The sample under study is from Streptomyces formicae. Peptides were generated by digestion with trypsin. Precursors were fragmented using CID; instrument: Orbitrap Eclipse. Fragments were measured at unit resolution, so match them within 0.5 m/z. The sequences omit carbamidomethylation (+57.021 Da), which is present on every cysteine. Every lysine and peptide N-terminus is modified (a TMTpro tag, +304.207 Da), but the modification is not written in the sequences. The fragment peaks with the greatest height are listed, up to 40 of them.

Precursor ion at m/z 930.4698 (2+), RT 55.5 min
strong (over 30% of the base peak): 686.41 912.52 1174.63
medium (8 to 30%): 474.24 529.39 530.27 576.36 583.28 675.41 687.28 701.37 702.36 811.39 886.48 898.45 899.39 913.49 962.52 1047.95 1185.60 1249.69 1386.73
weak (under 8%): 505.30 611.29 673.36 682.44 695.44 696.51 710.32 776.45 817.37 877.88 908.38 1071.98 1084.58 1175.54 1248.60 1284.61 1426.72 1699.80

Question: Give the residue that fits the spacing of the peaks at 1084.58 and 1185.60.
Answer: The difference is 101.02, which corresponds to threonine (T), residue mass 101.05.

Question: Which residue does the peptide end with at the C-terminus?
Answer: R (arginine).

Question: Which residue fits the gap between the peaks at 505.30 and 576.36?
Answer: Taking the difference yields 71.06, in agreement with alanine (A), residue mass 71.04.

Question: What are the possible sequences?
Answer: EAAVTGEPDPDLGER
How sure: confident

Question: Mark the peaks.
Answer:
474.24 → y4
505.30 → b2
576.36 → b3
675.41 → b4
686.41 → y6
687.28 → y6 isotope
776.45 → b5
898.45 → y8
899.39 → y8 isotope
962.52 → b7
1084.58 → y10
1174.63 → b9
1175.54 → b9 isotope
1185.60 → y11
1284.61 → y12
1386.73 → b11
1426.72 → y14

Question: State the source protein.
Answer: Acyl-CoA synthetase (J4032_28815, A0ABY3WTX7), residues 421 to 435; number of other genes with the same peptide: 1.

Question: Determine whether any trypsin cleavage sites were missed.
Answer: No site was missed.

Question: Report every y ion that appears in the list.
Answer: y4, y6, y8, y10, y11, y12 and y14.

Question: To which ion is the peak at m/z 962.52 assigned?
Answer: m/z 962.52 is labelled b7, which refers to the first 7 residues (EAAVTGE), charge 1+.